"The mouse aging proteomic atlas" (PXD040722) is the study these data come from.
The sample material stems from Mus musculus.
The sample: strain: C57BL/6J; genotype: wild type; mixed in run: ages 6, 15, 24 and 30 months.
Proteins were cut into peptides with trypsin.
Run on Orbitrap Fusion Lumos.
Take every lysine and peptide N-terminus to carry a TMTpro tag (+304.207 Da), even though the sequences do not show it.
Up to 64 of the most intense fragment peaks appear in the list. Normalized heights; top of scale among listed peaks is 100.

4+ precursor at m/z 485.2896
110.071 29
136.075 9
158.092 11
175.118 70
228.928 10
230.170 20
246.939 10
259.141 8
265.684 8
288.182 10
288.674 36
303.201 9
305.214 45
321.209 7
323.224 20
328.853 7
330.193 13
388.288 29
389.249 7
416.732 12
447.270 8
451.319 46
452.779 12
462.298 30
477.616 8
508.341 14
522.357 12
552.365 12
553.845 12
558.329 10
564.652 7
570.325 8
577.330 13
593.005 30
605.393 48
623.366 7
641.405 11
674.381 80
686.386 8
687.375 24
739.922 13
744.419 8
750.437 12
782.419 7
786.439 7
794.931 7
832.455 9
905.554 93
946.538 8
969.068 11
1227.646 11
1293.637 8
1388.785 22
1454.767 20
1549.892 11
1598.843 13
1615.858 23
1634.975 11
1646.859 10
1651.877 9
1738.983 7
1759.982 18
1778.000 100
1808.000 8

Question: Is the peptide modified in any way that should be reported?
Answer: No, none to report.

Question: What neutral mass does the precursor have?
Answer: 1937.129 Da, calculated as (m/z − 1.00728) × 4.

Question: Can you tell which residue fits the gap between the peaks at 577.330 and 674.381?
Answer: A difference of 97.051 is observed; it matches proline (P), residue mass 97.053.

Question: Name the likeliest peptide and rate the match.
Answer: RNQEKPSTLTR (near certain)

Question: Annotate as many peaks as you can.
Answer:
- 158.09: y1-NH3
- 175.12: y1
- 259.14: y2-NH3
- 288.18: b2++
- 305.21: tag ion
- 389.25: y3
- 416.73: b4++
- 553.85: y7++
- 558.33: b2-NH3
- 577.33: y5
- 674.38: y6
- 686.39: b3-NH3
- 832.46: b4
- 1549.89: b8

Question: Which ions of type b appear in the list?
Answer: b2, b4 and b8.

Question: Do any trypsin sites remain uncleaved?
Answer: 1; cleavage was missed after R1.